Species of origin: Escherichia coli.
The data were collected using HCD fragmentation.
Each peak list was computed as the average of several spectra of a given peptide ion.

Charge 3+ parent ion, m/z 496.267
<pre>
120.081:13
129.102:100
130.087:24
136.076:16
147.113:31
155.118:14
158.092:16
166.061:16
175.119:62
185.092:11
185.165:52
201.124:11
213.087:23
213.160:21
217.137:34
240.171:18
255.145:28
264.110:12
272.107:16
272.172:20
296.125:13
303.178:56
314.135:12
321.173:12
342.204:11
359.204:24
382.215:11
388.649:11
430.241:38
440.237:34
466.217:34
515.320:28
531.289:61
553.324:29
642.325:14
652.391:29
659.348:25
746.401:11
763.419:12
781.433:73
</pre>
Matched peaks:
* 175.119 = y1
* 272.172 = y2
* 359.204 = y3
* 430.241 = y4
* 531.289 = y5
* 659.348 = y6
* 515.320 = b5
* 158.092 = y1-NH3
* 255.145 = y2-NH3
* 642.325 = y6-NH3
* 321.173 = y6-H2O^2
* 296.125 = PN(deam)T-H2O internal
* 314.135 = PN(deam)T internal
ID: KTTLAPN(deam)TQTASPR (99%)
Molecular formula: C62H107N19O23; Calculated monoisotopic mass: 1485.7787 Da; Organism: Escherichia coli; Stretches of unproven order: K1-A5, P6-T8